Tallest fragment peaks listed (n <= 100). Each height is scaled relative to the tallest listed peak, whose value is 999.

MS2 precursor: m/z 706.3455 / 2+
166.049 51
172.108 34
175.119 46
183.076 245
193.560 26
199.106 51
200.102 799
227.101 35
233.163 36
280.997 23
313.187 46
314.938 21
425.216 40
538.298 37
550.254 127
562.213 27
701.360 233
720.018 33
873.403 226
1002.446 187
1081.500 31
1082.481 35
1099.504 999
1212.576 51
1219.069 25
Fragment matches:
175.119: y1 +R
425.216: y3 +SY
538.298: y4 +L
701.360: y5 +Y
873.403: y7 +GD
1002.446: y8 +E
1099.504: y9 +P
550.254: y9²⁺
1212.576: y10 +I
200.102: b2 +AQ
313.187: b3 +I
1081.500: y9-H2O
1082.481: y9-NH3
183.076: b2-NH3
172.108: a2
199.106: PE-CO internal
227.101: PE internal
562.213: PEGDY internal
Rank 1: AQIPEGDYLSYR - secure, 99%
Chemical formula: C63H94N16O21; Theoretical neutral mass: 1410.6779 Da; Error: -1.1 ppm; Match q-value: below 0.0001; Organism: Homo sapiens; Neutral mass: 1410.676 Da

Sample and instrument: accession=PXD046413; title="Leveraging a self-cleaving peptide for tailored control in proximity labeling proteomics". This one is from Homo sapiens. Sample details: material: cells; extract: streptavidin pull-down of biotinylated proteins. Protease: trypsin. Recorded on Q Exactive HF. Fragment m/z values are singly charged equivalents where a charge could be assigned, and as recorded otherwise.